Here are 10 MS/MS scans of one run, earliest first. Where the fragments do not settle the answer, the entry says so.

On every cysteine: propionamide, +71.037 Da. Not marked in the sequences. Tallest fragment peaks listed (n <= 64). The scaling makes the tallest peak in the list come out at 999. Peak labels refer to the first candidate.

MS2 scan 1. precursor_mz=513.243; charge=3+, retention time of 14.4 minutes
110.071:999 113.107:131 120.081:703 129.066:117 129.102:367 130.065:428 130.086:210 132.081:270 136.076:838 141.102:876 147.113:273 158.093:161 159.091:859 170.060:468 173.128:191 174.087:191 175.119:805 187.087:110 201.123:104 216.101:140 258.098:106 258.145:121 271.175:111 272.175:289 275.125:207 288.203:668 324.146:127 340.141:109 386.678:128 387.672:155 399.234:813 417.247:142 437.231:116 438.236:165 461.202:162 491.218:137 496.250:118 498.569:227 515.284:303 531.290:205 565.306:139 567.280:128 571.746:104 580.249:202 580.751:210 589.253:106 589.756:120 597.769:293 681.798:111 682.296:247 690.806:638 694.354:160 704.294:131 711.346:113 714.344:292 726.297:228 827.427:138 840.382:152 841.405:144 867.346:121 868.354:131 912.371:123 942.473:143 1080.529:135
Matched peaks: none
Best candidate: not identified

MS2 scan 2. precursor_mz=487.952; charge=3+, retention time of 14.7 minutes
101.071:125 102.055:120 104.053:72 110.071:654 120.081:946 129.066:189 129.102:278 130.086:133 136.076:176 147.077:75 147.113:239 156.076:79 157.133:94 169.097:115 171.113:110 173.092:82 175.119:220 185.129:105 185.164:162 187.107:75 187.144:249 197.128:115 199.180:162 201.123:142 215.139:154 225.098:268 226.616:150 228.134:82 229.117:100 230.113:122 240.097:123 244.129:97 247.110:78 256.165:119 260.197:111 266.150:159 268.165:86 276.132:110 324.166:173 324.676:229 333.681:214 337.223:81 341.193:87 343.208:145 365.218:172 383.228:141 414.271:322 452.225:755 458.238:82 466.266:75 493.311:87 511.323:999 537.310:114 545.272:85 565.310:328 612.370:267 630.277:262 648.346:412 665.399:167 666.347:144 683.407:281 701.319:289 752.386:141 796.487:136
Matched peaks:
  147.113 y1 +K
  414.271 y4 +PAV
  511.323 y5 +P
  256.165 y5(2+)
  612.370 y6 +T
  683.407 y7 +A
  796.487 y8 +I
  225.098 b2 +HS
  324.166 b3 +V
  452.225 b4 +Q
  226.616 b4(2+)
  565.310 b5 +I
  333.681 b6(2+) +T
  129.102 y1-18
  130.086 y1-17
  665.399 y7-18
  648.346 b6-18
  324.676 b6-18(2+)
  537.310 a5
  157.133 int IA-28
  169.097 int PA
  171.113 int AV
  173.092 int AT
  185.129 int IA
  187.107 int SV
  187.144 int IT-28
  197.128 int IT-18
  215.139 int IT
  228.134 int VQ
  266.150 int PPA
  268.165 int PAV
  365.218 int PPAV
  383.228 int IATP
  101.071 imm Q
  110.071 imm H
Best candidate: HSVQITIATPPAVK
ID confidence: 99%

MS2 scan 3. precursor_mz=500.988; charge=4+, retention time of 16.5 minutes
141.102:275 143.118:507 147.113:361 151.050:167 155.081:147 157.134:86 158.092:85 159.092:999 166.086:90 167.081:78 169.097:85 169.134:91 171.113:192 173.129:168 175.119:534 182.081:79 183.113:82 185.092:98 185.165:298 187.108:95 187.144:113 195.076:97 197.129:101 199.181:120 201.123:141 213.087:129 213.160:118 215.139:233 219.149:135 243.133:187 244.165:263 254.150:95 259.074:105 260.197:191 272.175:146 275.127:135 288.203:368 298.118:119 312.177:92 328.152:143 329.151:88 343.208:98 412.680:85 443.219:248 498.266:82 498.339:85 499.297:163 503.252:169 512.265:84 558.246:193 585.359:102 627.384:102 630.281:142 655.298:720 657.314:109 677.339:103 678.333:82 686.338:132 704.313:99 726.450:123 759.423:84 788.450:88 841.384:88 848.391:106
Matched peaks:
  175.119 y1 +R
  312.177 y2 +H
  443.219 y3 +M
  558.246 y4 +D
  655.298 y5 +P
  328.152 y5(2+)
  841.384 y6 +W
  171.113 b2 +AV
  158.092 y1-17
  412.680 y6-17(2+)
  254.150 b3-64
  704.313 b7-17
  143.118 a2
  159.092 imm W
Best candidate: AVM[Oxidation]GAM[Oxidation]KPGVWWPDMHR
ID confidence: 85%

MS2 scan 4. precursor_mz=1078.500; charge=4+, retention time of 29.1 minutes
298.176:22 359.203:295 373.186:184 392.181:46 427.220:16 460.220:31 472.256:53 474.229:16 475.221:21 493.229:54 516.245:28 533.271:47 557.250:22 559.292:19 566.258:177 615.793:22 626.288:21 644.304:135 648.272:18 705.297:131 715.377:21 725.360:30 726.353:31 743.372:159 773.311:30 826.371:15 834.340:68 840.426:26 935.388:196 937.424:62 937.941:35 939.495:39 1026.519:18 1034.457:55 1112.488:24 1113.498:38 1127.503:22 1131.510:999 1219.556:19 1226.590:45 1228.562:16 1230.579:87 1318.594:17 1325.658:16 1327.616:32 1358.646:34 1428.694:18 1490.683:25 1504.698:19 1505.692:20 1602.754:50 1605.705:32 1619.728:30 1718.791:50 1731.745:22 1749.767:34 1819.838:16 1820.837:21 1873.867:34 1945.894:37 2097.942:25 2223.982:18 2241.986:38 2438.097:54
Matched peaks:
  359.203 y3 +PSR
  474.229 y4 +D
  648.272 y5 +C
  705.297 y6 +G
  834.340 y7 +E
  935.388 y8 +T
  1034.457 y9 +V
  1131.510 y10 +P
  566.258 y10(2+)
  1230.579 y11 +V
  615.793 y11(2+)
  1358.646 y12 +Q
  1505.692 y13 +F
  1602.754 y14 +P
  1873.867 y17 +PSS
  392.181 b3 +VEY
  493.229 b4 +T
  1318.594 b11
  1504.698 b13 +SV
  1619.728 b14 +D
  1718.791 b15 +V
  1819.838 b16 +T
  2097.942 b18 +YD
  2241.986 b20 +GS
  2438.097 b22 +PV
  1219.556 b22(2+)
  1113.498 y10-18
  557.250 y10-18(2+)
  475.221 b4-18
  2223.982 b20-18
  1112.488 b20-18(2+)
  298.176 int PVT
  373.186 int PFQ
  427.220 int PVTE
  460.220 int SPFQ
  472.256 int PFQV
  516.245 int PSSPF
  644.304 int PSSPFQ
  1820.837 b16 M+1
Best candidate: VEYTPYEEGLHSVDVTYDGSPVPSSPFQVPVTEGCDPSR
ID confidence: 99%

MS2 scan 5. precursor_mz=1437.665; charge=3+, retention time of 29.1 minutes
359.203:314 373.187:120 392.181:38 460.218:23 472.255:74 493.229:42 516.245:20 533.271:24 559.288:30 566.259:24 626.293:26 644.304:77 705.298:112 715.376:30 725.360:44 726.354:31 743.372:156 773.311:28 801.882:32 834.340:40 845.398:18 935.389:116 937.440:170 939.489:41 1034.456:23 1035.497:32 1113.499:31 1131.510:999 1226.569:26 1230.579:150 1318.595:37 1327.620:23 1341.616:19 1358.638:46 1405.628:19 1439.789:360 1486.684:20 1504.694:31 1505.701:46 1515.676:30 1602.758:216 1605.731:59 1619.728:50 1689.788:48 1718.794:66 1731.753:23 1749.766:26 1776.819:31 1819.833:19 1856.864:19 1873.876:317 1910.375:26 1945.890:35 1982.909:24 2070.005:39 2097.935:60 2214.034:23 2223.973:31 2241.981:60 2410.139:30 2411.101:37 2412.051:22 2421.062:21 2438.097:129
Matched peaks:
  359.203 y3 +PSR
  705.298 y6 +GCD
  834.340 y7 +E
  935.389 y8 +T
  1034.456 y9 +V
  1131.510 y10 +P
  566.259 y10(2+)
  1230.579 y11 +V
  1358.638 y12 +Q
  1505.701 y13 +F
  1602.758 y14 +P
  801.882 y14(2+)
  1689.788 y15 +S
  845.398 y15(2+)
  1776.819 y16 +S
  1873.876 y17 +P
  937.440 y17(2+)
  2070.005 y19 +PV
  1035.497 y19(2+)
  2214.034 y21 +GS
  392.181 b3 +VEY
  493.229 b4 +T
  1318.595 b11
  1405.628 b12 +S
  1504.694 b13 +V
  1619.728 b14 +D
  1718.794 b15 +V
  1819.833 b16 +T
  1982.909 b17 +Y
  2097.935 b18 +D
  2241.981 b20 +GS
  2438.097 b22 +PV
  1113.499 y10-18
  1341.616 y12-17
  1856.864 y17-17
  1486.684 b13-18
  2223.973 b20-18
  1910.375 b35-18(2+)
  373.187 int PFQ
  460.218 int SPFQ
  472.255 int PFQV
  516.245 int PSSPF
  644.304 int PSSPFQ
Best candidate: VEYTPYEEGLHSVDVTYDGSPVPSSPFQVPVTEGCDPSR
ID confidence: 99%

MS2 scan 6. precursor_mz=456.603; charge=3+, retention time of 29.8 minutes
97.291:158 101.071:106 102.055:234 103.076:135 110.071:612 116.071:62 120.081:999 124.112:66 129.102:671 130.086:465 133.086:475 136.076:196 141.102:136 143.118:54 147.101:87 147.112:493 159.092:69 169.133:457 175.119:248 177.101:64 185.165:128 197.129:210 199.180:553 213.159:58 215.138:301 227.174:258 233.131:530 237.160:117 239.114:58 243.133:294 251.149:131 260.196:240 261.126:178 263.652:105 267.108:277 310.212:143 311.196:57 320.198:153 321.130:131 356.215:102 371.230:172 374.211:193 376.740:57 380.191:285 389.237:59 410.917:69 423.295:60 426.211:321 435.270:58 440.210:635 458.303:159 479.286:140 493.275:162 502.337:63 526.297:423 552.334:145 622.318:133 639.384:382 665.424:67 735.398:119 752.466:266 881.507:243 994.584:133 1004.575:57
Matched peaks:
  147.112 y1 +K
  260.196 y2 +I
  389.237 y3 +E
  526.297 y4 +H
  263.652 y4(2+)
  639.384 y5 +L
  320.198 y5(2+)
  752.466 y6 +I
  376.740 y6(2+)
  881.507 y7 +E
  994.584 y8 +L
  261.126 b2 +M[Oxidation]L
  374.211 b3 +L
  129.102 y1-18
  130.086 y1-17
  371.230 y3-18
  197.129 b2-64
  310.212 b3-64
  423.295 b4-64
  552.334 b5-64
  665.424 b6-64
  233.131 a2
  435.270 parent-64(3+)
  356.215 int LLE
  380.191 int LHE
  493.275 int EILH
  102.055 imm E
  110.071 imm H
Best candidate: M[Oxidation]LLLEILHEIK
ID confidence: 99%

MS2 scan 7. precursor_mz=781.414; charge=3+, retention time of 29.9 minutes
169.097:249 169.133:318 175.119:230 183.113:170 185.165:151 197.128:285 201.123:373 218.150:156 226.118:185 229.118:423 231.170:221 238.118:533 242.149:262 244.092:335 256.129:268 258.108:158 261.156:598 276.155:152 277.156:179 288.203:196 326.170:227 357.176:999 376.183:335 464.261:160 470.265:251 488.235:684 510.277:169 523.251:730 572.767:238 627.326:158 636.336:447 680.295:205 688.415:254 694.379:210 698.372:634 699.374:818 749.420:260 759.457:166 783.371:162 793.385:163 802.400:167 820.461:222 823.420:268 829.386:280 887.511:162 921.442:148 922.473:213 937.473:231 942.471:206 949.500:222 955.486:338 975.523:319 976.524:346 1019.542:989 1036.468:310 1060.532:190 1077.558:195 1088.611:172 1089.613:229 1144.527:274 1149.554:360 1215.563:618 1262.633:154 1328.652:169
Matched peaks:
  218.150 y2 +AK
  694.379 y6
  823.420 y7 +E
  1019.542 y9 +PV
  510.277 y9(2+)
  955.486 b11
  201.123 y2-17
  937.473 b11-18
Best candidate: ASGPGLNTTGVPASLPVEFTIDAK
ID confidence: 90%

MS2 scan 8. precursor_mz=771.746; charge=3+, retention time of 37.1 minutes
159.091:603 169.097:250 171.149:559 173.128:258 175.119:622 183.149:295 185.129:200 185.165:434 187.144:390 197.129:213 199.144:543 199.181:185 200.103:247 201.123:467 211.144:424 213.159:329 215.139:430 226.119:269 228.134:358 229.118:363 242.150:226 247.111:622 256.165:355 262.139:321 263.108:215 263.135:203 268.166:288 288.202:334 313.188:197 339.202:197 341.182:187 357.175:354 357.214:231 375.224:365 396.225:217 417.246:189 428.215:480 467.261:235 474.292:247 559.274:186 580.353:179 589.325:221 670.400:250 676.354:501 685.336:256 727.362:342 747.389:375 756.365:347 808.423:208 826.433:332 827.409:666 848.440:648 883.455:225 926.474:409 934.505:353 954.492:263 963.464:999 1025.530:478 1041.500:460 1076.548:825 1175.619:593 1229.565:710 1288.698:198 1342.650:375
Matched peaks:
  175.119 y1 +R
  288.202 y2 +L
  1288.698 y11
  428.215 b4
  954.492 b9
  1025.530 b10 +A
  934.505 y17-18(2+)
Best candidate: GLQERGEALAAYLDGREPVLR
ID confidence: 50%

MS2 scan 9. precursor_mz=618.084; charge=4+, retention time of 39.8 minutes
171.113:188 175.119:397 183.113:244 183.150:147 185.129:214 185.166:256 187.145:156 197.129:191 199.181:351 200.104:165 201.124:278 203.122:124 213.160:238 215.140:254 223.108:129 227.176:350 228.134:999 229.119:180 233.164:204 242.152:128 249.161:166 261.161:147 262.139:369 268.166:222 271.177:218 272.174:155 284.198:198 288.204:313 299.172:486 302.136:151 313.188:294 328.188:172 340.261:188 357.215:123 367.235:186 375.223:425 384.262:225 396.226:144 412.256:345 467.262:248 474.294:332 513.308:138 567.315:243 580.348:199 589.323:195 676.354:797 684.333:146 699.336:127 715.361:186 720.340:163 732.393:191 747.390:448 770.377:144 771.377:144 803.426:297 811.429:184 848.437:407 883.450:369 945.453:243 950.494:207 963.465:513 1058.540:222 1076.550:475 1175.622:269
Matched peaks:
  262.139 y2 +DK
  375.223 y3 +L
  474.294 y4 +V
  589.323 y5 +D
  676.354 y6 +S
  747.390 y7 +A
  848.437 y8 +T
  963.465 y9 +D
  1076.550 y10 +L
  1175.622 y11 +V
  228.134 b3 +GVA
  299.172 b4 +A
  412.256 b5 +L
  513.308 b6 +T
  715.361 b8 +SD
  883.450 b10 +PA
  357.215 y3-18
  945.453 y9-18
  1058.540 y10-18
  271.177 a4
  384.262 a5
  171.113 int VA
  185.129 int AL
  185.166 int IV-28
  187.145 int LT-28
  197.129 int LT-18
  200.104 int QA
  201.124 int LD-28
  213.160 int IV
  215.140 int LT
  229.119 int LD
  242.152 int VAA
  268.166 int PAV
  284.198 int AIV
  302.136 int SDV
  313.188 int QAI
  328.188 int VLD
  396.226 int PAVQ
  467.262 int PAVQA
  580.348 int PAVQAI
Best candidate: GVAALTSDPAVQAIVLDTASDVLDK
ID confidence: 99%

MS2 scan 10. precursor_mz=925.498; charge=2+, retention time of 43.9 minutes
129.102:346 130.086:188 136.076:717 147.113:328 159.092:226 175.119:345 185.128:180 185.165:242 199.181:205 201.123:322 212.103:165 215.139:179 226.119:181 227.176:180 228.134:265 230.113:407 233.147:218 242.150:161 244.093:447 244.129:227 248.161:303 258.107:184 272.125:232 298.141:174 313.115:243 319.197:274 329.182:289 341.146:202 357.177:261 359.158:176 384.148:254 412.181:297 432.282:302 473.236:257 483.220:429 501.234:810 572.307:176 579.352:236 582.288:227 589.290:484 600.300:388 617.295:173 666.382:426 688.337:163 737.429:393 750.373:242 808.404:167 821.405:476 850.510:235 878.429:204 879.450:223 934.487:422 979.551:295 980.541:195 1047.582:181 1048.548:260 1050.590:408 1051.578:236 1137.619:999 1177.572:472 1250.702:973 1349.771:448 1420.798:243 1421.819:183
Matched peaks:
  147.113 y1 +K
  248.161 y2 +T
  319.197 y3 +A
  432.282 y4 +L
  579.352 y5 +F
  666.382 y6 +S
  737.429 y7 +A
  850.510 y8 +L
  979.551 y9 +E
  1050.590 y10 +A
  1137.619 y11 +S
  1250.702 y12 +I
  1349.771 y13 +V
  1420.798 y14 +A
  272.125 b3 +DGV
  359.158 b4 +S
  501.234 b6 +AA
  600.300 b7 +V
  129.102 y1-18
  130.086 y1-17
  341.146 b4-18
  412.181 b5-18
  483.220 b6-18
  582.288 b7-18
  244.129 a3
  473.236 a6
  572.307 a7
  185.128 int LA
  201.123 int IS
  212.103 int SAA-18
  230.113 int SAA
  242.150 int AAV
  329.182 int VSAA
Best candidate: DGVSAAVISAELASFLATK
ID confidence: 99%

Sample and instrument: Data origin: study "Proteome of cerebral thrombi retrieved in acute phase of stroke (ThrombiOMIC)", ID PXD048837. In terms of species, the sample is from Homo sapiens. Recorded for this sample: material: cerebral thrombus; clinical group: acute ischemic stroke with large vessel occlusion; treatment: mechanical thrombectomy; extract: gel portion 130-40 kDa, in-gel tryptic digest. Digestion protease: trypsin. Instrument used: Q Exactive. Fragmentation used: HCD.